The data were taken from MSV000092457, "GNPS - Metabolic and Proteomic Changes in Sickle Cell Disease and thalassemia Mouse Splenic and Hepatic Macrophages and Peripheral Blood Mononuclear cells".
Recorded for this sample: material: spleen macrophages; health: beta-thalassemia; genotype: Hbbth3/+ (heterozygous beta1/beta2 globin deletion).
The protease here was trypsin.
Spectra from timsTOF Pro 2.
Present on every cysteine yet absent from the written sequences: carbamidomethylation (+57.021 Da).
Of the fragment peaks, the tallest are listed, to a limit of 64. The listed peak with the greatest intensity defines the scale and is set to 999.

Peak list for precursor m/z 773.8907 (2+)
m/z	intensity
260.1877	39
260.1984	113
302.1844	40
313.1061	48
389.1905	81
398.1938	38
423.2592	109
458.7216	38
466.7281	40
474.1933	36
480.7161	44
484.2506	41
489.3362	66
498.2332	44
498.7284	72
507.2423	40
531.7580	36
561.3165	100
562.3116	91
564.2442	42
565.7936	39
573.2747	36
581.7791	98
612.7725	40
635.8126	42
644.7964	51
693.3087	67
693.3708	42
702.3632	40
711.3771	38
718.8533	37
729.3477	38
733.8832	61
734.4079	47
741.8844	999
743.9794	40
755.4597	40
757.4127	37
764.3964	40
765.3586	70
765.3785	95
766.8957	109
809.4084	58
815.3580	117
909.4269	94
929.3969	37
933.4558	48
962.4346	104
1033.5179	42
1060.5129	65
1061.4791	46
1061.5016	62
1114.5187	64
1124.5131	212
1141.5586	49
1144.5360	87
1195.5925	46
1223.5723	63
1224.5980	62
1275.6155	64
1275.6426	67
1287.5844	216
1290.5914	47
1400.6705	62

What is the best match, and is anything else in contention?
1. RLYQSM(ox)NSQYLK (99%)

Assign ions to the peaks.
m/z 260.1984: y2
m/z 423.2592: y3
m/z 1114.5187: y9
m/z 561.3165: b4
m/z 398.1938: b6²⁺
m/z 909.4269: b7
m/z 498.7284: b8²⁺
m/z 1124.5131: b9
m/z 1287.5844: b10
m/z 1400.6705: b11
m/z 389.1905: b6-H2O²⁺
m/z 1060.5129: b9-CH4SO
m/z 741.8844: precursor-CH4SO²⁺
m/z 765.3785: precursor-NH3²⁺